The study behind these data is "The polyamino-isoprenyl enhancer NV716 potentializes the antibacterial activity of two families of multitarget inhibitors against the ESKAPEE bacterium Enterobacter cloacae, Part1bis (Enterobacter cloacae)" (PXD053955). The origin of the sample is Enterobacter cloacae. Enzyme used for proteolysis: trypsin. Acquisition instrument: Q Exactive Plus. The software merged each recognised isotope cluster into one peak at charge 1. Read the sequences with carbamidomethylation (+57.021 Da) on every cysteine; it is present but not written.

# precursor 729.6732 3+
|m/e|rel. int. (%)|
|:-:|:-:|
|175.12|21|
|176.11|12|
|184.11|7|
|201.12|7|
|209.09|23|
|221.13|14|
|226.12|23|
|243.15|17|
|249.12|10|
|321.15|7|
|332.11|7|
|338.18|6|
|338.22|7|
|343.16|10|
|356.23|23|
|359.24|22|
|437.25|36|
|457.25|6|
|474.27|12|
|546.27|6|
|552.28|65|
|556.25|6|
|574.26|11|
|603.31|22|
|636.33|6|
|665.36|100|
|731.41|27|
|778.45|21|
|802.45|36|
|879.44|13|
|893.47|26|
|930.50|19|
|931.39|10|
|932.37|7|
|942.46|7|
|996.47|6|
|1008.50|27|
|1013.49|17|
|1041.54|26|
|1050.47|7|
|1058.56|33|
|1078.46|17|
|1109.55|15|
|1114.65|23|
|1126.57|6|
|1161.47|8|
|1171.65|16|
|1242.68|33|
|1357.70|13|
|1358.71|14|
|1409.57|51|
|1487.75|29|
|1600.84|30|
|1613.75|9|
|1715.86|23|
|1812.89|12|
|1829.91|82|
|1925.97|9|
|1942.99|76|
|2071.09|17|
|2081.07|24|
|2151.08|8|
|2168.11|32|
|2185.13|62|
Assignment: FTTSHPMEFTDDIIDVYR
Match probability: 0.99
Molecular formula: C98H143N23O32S; Calculated mass: 2185.9990 Da; Error: -0.6 ppm; Matched intensity: 34%; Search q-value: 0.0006; From protein: tRNA-2-methylthio-N(6)-dimethylallyladenosine synthase (miaB, A0A2J0NT78); Species: Enterobacter cloacae
Peak identities: [(175.12, "y(1)"), (338.18, "y(2)"), (437.25, "y(3)"), (552.28, "y(4)"), (665.36, "y(5)"), (778.45, "y(6)"), (893.47, "y(7)"), (1008.50, "y(8)"), (1109.55, "y(9)"), (1613.75, "y(13)"), (249.12, "b(2)"), (574.26, "b(5)"), (1078.46, "b(9)"), (1409.57, "b(12)"), (321.15, "y(2)-NH3"), (546.27, "y(9)-H2O++"), (556.25, "b(5)-H2O"), (221.13, "a(2)"), (1050.47, "a(9)"), (332.11, "int(TDD)")]